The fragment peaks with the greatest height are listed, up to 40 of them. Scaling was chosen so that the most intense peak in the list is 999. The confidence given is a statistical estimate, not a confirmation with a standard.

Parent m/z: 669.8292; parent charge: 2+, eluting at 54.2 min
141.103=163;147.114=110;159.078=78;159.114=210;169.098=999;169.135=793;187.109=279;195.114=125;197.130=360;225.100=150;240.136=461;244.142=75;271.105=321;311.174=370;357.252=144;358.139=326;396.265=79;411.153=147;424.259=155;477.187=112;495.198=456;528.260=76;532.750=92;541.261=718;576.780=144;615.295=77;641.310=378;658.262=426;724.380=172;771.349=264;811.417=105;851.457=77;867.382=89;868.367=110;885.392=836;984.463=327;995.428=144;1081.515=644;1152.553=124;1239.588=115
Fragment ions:
* 271.105 = y2+
* 358.139 = y3+
* 495.198 = y4+
* 658.262 = y5+
* 771.349 = y6+
* 885.392 = y7+
* 984.463 = y8+
* 1081.515 = y9+
* 541.261 = y9++
* 1152.553 = y10+
* 576.780 = y10++
* 1239.588 = y11+
* 187.109 = b2+
* 477.187 = y4-H2O+
* 867.382 = y7-H2O+
* 868.367 = y7-NH3+
* 532.750 = y9-NH3++
* 169.098 = b2-H2O+
* 240.136 = b3-H2O+
* 159.114 = a2+
* 159.078 = internal SA
* 169.135 = internal PV-CO
* 197.130 = internal PV
* 225.100 = internal HS
* 311.174 = internal PVN
* 424.259 = internal PVNL
* 528.260 = internal NLYH
* 724.380 = internal PVNLYH
First choice: VSAPVNLYHSHD
Match probability: 99%
Chemical formula: C59H87N17O19
Monoisotopic mass: 1337.6364 Da
Precursor error: +5.5 ppm
Intensity explained: 85%
Cleavages seen: 10 of 11
Protein: Egg-specific protein (693022, Q17219)
Residues: 490-501
Neutral mass: 1337.644 Da
Order taken from the database: H11-D12

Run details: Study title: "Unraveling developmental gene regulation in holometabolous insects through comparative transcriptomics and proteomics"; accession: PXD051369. Origin (species): Bombyx mori. Cryo-milled whole animals lysed in LDS/DTT, short NuPAGE gel run, in-gel trypsin digestion, C18 StageTips; 50 cm C18 nanoLC, Orbitrap Exploris 480, positive mode, top-20 DDA; MaxQuant LFQ. Recorded for this sample: material: whole animal; time: egg, freshly laid (white); stage: egg. Proteins were cut into peptides with trypsin. MS instrument: Orbitrap Exploris 480 | fragmentation: HCD.